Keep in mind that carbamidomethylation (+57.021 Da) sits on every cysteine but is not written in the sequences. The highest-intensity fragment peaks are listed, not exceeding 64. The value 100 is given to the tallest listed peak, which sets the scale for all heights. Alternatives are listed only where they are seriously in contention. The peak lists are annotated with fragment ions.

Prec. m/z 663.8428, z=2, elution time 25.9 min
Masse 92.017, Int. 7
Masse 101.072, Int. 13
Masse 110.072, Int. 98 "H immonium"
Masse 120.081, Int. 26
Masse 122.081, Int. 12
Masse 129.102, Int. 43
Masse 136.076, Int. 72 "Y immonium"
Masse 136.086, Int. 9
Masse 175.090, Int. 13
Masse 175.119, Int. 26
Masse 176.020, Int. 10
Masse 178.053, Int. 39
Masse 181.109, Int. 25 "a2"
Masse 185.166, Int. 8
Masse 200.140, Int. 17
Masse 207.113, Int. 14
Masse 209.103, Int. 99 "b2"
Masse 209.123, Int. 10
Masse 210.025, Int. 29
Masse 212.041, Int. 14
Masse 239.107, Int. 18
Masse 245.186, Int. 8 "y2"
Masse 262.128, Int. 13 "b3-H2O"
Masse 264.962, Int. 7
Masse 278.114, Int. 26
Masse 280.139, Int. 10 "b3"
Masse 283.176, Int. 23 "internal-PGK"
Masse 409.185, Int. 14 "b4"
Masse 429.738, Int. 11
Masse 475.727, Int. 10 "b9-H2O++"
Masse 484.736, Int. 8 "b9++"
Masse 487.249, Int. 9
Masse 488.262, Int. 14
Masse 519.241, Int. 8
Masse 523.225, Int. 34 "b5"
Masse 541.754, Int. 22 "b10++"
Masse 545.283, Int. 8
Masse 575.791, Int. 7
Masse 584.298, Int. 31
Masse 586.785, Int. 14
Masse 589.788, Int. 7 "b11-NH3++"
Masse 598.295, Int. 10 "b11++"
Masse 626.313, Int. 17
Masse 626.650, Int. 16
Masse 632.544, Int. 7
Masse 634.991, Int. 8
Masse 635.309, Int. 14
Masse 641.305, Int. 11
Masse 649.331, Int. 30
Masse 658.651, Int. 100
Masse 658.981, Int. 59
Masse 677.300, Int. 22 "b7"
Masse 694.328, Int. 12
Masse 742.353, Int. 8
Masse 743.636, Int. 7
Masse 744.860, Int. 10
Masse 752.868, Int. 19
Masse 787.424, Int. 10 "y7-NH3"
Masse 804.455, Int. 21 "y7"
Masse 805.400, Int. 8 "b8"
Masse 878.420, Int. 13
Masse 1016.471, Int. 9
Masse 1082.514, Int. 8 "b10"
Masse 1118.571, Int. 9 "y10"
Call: HAAENPGKYNIL (confidence 0.99)
Mods: none; Formula: C59H91N17O18; Error: -1.3 ppm; Cleavages seen: 9 of 11; From protein: Heterogeneous nuclear ribonucleoprotein U (HNRNPU, Q00839); Location: 517-528; Peptide ends: one end was not made by the enzyme

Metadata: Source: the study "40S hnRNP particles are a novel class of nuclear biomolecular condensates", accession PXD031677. Species of origin: Homo sapiens. Gradient fraction 9 was acetone/TCA precipitated and digested with LysC/trypsin, then run on nanoLC-Q Exactive HF (90 min C18, DDA, 3 injections). FLAG IP eluates were in-gel digested and run on a Q Exactive. Digest: trypsin.